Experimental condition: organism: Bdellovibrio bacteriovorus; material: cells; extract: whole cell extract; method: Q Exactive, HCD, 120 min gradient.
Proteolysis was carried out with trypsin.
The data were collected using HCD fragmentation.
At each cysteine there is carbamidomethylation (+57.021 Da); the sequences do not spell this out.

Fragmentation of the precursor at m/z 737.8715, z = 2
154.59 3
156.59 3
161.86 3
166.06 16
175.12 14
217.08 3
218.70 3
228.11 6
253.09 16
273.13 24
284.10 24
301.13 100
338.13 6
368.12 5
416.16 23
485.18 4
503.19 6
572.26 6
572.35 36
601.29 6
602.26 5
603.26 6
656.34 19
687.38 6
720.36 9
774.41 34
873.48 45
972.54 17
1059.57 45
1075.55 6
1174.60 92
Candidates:
1) YHDSVVSDLGQVR, firm
PTMs: none; Monoisotopic mass: 1473.7212 Da; Explained intensity: 83%; Backbone bonds with an ion: 10 of 12; Protein's organism: Bdellovibrio bacteriovorus; Observed mass: 1473.728 Da; Order taken from the database: L9-Q11
What each peak is:
  301.13 b2
  1174.60 y11
  873.48 y8
  1059.57 y10
  572.35 y5
  774.41 y7
  273.13 a2
  416.16 b3
  656.34 y12 2+
  972.54 y9
  253.09 int HD
  175.12 y1
  503.19 b4
  687.38 y6
  601.29 b11 2+
  602.26 b5
  485.18 b4-H2O